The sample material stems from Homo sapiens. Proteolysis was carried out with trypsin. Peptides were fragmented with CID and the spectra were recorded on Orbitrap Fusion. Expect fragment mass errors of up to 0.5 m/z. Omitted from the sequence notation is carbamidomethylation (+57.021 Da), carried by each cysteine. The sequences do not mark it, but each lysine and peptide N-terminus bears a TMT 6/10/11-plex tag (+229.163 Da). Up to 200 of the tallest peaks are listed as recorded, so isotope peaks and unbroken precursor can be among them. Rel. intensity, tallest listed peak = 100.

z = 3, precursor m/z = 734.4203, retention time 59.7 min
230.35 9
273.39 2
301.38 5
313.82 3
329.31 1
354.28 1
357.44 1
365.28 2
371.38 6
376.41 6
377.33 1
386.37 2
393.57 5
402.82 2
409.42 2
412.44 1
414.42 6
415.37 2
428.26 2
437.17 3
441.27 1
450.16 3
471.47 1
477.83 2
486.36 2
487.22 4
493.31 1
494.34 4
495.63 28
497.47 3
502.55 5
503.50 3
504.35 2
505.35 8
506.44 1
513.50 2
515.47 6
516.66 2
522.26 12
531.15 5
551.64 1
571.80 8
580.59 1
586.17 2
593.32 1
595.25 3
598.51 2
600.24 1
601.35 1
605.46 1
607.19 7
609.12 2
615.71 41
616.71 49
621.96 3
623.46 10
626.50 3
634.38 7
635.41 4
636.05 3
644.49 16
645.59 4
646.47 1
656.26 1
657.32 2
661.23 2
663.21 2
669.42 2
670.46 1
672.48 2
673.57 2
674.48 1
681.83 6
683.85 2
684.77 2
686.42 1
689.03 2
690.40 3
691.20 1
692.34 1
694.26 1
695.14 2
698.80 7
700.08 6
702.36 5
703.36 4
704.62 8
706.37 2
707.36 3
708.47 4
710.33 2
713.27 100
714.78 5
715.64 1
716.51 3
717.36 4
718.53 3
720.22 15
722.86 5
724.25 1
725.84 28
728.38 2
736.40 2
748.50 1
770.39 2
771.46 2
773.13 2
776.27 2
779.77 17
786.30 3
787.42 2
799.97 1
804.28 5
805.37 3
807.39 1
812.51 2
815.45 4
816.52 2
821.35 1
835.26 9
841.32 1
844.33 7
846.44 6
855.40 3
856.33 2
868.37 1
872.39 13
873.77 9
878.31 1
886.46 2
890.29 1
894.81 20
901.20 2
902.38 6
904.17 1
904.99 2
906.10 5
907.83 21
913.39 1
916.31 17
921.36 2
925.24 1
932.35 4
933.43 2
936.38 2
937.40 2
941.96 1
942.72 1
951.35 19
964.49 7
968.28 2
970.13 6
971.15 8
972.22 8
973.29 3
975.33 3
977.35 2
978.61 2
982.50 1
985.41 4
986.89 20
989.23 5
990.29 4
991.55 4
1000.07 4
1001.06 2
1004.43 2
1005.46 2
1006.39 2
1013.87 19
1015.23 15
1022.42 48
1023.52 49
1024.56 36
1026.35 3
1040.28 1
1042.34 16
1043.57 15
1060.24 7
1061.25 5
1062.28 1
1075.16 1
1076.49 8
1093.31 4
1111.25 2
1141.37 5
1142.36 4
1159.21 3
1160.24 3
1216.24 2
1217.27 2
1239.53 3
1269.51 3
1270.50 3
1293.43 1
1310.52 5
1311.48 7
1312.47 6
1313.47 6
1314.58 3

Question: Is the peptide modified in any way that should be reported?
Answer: No, none.

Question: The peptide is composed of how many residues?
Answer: Peptide length = 17 residues.

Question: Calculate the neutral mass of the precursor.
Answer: Take the m/z, subtract 1.00728, multiply what remains by 3, and you get 2200.239 Da.

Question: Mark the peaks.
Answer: 487.22 is a3 | 644.49 is b4 | 645.59 is b4 M+1 | 779.77 is y13^2 | 804.28 is b5 | 805.37 is b5 M+1 | 815.45 is y5 | 816.52 is y5 M+1 | 872.39 is y6 | 894.81 is y15^2 | 916.31 is b14^2 | 932.35 is b6 | 933.43 is b6 M+1 | 951.35 is y16^2 | 972.22 is b7-NH3 | 973.29 is b7-NH3 M+1 | 1013.87 is b16^2 | 1042.34 is b8-H2O or y8

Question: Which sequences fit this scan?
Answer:
  ALTECQGAVGLGSKPVR - 99%

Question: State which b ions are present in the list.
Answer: b4, b5, b6, b14 and b16.

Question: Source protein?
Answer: tRNA selenocysteine 1-associated protein 1 (TRNAU1AP, Q9NX07), residues 153 to 169.